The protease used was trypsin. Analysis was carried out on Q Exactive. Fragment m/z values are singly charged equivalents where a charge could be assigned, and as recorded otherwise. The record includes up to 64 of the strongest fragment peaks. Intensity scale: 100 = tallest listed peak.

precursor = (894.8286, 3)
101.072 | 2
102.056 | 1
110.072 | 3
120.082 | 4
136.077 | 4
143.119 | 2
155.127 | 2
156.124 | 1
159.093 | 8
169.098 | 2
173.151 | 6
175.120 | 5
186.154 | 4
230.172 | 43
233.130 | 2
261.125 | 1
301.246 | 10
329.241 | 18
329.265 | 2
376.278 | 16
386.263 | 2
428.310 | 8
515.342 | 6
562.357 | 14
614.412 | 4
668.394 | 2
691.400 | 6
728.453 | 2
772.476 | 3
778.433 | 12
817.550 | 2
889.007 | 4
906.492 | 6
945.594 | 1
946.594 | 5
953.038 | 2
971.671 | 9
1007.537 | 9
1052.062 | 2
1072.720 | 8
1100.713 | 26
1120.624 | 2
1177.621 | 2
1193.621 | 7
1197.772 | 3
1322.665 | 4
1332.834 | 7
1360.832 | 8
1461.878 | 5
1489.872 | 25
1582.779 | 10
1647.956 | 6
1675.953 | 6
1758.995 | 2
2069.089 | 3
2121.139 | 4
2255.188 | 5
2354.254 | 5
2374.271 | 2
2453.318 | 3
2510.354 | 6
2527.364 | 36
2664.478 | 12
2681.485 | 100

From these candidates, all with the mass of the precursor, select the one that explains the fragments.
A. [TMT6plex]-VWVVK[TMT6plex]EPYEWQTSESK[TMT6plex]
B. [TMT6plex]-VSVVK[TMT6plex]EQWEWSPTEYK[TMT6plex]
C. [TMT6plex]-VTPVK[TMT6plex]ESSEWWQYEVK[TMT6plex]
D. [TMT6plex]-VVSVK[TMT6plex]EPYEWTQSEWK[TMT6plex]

[TMT6plex]-VVSVK[TMT6plex]EPYEWTQSEWK[TMT6plex], labeled D.

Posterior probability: 0.99
Fragment ions: 376.278 -> y1; 562.357 -> y2; 691.400 -> y3; 778.433 -> y4; 906.492 -> y5; 1007.537 -> y6; 1193.621 -> y7; 1322.665 -> y8; 1582.779 -> y10; 2069.089 -> y12; 2255.188 -> y14; 2354.254 -> y15; 1177.621 -> y15++; 329.241 -> b1; 428.310 -> b2; 515.342 -> b3; 614.412 -> b4; 971.671 -> b5; 1100.713 -> b6; 1197.772 -> b7; 1360.832 -> b8; 1489.872 -> b9; 1675.953 -> b10; 889.007 -> b11++; 953.038 -> b12++; 2121.139 -> b14; 1758.995 -> b11-H2O; 1052.062 -> b14-H2O++; 301.246 -> a1; 1072.720 -> a6; 1332.834 -> a8; 1461.878 -> a9; 1647.956 -> a10; 233.130 -> PY-CO internal; 261.125 -> PY internal; 101.072 -> immonium Q; 102.056 -> immonium E; 136.077 -> immonium Y; 159.093 -> immonium W; 230.172 -> intact tag